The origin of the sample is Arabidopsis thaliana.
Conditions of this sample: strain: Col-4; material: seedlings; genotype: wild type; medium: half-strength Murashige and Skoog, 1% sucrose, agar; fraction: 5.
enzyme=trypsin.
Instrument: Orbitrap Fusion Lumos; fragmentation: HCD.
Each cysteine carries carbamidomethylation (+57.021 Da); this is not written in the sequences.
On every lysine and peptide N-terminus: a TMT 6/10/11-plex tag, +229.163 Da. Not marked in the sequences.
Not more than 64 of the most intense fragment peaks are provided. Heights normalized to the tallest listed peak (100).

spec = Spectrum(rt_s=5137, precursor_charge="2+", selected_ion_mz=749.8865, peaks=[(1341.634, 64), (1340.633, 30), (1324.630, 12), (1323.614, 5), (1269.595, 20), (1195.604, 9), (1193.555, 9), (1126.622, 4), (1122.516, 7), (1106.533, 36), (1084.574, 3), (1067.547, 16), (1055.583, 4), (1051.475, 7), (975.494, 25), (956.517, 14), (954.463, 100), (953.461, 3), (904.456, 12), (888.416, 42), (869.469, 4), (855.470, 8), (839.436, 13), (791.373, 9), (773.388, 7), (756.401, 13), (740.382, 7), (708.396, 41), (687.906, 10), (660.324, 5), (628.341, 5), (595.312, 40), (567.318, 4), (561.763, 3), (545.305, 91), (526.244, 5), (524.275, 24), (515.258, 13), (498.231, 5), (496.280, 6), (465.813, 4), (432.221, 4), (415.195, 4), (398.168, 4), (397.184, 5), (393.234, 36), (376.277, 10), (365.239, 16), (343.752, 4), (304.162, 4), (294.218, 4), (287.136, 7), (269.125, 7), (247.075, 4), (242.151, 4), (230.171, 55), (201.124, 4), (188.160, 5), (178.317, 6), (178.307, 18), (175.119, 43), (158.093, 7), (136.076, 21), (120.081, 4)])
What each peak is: 954.463 -> b6, 545.305 -> y4, 230.171 -> cleaved tag, 175.119 -> y1, 708.396 -> b4, 595.312 -> b3, 1106.533 -> y9, 393.234 -> b1, 975.494 -> y8, 524.275 -> b2, 136.076 -> imm Y, 365.239 -> a1, 1067.547 -> b7, 839.436 -> b5, 904.456 -> y7, 791.373 -> y6, 1195.604 -> b8, 158.093 -> y1-NH3, 287.136 -> y2-NH3, 496.280 -> a2, 567.318 -> a3, 304.162 -> y2, 247.075 -> internal-MD, 432.221 -> y3, 242.151 -> internal-LQ, 415.195 -> y3-NH3
Interpretation: YMALMDLQER 0.99
Modifications: only the fixed ones
Calculated monoisotopic mass: 1497.7523 Da
Error: +4.1 ppm
Intensity explained: 62%
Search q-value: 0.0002
Observed mass: 1497.758 Da
Stretches of unproven order: none